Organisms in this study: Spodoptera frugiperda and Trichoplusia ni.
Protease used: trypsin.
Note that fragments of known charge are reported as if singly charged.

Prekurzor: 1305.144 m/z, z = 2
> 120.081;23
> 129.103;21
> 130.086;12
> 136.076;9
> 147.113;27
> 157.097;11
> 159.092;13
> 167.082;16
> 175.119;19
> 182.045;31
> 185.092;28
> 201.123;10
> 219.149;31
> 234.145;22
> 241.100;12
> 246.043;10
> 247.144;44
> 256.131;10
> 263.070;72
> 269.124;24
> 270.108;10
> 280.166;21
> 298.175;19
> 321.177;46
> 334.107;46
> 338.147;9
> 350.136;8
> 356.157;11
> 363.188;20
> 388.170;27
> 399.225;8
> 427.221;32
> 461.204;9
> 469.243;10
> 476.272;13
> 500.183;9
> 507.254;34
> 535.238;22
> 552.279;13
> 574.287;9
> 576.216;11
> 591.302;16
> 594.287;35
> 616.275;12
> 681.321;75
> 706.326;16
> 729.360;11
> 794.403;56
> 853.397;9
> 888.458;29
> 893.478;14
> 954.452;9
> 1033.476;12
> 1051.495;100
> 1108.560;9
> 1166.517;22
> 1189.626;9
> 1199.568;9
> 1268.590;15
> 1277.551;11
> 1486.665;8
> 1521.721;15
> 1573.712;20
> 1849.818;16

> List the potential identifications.
1. VFLPGNSLM(+15.99)INLQDPTFDDLSEK, 98%

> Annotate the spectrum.
120.081 is imm F; 129.103 is y1-H2O; 130.086 is y1-NH3; 147.113 is y1; 219.149 is a2; 247.144 is b2; 269.124 is int PGN; 356.157 is int PGNS; 363.188 is y3; 461.204 is int DPTF; 469.243 is int PGNSL; 476.272 is y4; 591.302 is y5; 616.275 is int PGNSLM(+15.99); 706.326 is y6; 853.397 is y7; 954.452 is y8; 1033.476 is y9-H2O; 1051.495 is y9; 1166.517 is y10; 1277.551 is y11-NH3; 1521.721 is y13

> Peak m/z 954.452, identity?
At m/z 954.452: y8, corresponding to the last 8 residues (TFDDLSEK), charge 1+.

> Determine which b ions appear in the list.
b2.

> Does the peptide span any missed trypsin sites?
Zero.

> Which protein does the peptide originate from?
Prohibitin (LOC126910725, H6T598, Spodoptera frugiperda), residues 272 to 294; it is shared, with other genes numbering 2.